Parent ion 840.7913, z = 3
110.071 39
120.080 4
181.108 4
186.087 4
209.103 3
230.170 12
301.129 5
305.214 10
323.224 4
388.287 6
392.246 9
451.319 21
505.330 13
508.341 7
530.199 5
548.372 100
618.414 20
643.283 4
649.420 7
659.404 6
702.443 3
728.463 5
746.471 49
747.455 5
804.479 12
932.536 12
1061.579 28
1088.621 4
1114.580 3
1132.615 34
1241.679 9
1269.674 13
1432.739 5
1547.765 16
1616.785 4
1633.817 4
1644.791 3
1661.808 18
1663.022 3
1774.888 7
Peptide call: (+304.21)-SLLEGQEAHYN(+0.98)NLPTPK(+304.21)
Posterior probability: 80%
Other possibilities: (+304.21)-SLLEGQEAHYNN(+0.98)LPTPK(+304.21) - 15%
Same sequence; the site is what is uncertain.
Protein: Keratin, type I cytoskeletal 19 (Krt19, P19001)
Position in protein: 385-401
Organism: Mus musculus
Interpreted peaks (top candidate):
110.071 39 imm. H
120.080 4 ?
181.108 4 int(AH-CO)
186.087 4 int(GQ)
209.103 3 int(AH)
230.170 12 ?
301.129 5 int(HY)
305.214 10 whole tag
323.224 4 ?
388.287 6 ?
392.246 9 b1
451.319 21 y1
505.330 13 b2
508.341 7 ?
530.199 5 int(HYN(+0.98)N)
548.372 100 y2
618.414 20 b3
643.283 4 ?
649.420 7 y3
659.404 6 ?
702.443 3 ?
728.463 5 y4-H2O
746.471 49 y4
747.455 5 b4
804.479 12 b5
932.536 12 b6
1061.579 28 b7
1088.621 4 y7
1114.580 3 ?
1132.615 34 b8
1241.679 9 a9
1269.674 13 b9
1432.739 5 b10
1547.765 16 b11
1616.785 4 ?
1633.817 4 a12
1644.791 3 b12-NH3
1661.808 18 b12
1663.022 3 ?
1774.888 7 b13

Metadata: The sample analysed here came from Mus musculus. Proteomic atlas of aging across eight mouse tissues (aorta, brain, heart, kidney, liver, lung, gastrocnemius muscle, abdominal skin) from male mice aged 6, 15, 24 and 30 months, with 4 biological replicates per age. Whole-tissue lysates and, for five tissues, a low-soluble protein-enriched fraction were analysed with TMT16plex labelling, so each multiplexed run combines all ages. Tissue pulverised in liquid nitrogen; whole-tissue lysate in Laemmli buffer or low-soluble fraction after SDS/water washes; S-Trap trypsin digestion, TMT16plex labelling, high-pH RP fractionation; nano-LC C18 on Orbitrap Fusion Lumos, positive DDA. The sample: strain: C57BL/6J; genotype: wild type; mixed in run: ages 6, 15, 24 and 30 months. Digestion was done with trypsin. Instrument used: Orbitrap Fusion Lumos.